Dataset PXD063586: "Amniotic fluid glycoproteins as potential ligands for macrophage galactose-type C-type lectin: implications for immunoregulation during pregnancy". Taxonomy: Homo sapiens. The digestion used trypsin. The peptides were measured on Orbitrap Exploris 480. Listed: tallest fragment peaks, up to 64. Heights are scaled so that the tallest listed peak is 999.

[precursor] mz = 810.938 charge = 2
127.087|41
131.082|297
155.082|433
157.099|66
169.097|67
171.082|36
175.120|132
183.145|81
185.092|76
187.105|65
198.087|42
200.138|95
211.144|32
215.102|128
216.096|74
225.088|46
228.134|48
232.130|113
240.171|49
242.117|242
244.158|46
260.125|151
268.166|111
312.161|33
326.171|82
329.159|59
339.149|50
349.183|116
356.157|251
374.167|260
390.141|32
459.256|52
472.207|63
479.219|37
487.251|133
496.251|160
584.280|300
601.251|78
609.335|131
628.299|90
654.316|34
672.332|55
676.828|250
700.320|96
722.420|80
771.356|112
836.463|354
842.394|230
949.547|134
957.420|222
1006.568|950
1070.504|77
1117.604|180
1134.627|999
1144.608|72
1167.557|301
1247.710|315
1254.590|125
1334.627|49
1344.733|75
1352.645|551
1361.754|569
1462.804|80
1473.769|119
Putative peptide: [+57.0215]-TTNIQGINLLFSSR
Confidence: 0.80
Other possibilities: none of these (0.20)
Labelled peaks:
- 1134.627: y10
- 1006.568: y9
- 1361.754: y12
- 836.463: y7
- 1247.710: y11
- 131.082: a1
- 374.167: b3
- 356.157: b3-H2O
- 242.117: b2-H2O
- 1117.604: y10-NH3
- 496.251: y4
- 260.125: b2
- 949.547: y8
- 487.251: b4
- 175.120: y1
- 609.335: y5
- 349.183: y3
- 232.130: a2
- 200.138: int(NI-CO)
- 1462.804: y13
- 722.420: y6
- 1344.733: y12-NH3
- 216.096: int(TN)
- 672.332: b6
- 459.256: a4
- 228.134: int(NI)
- 198.087: int(TN-H2O)
- 654.316: b6-H2O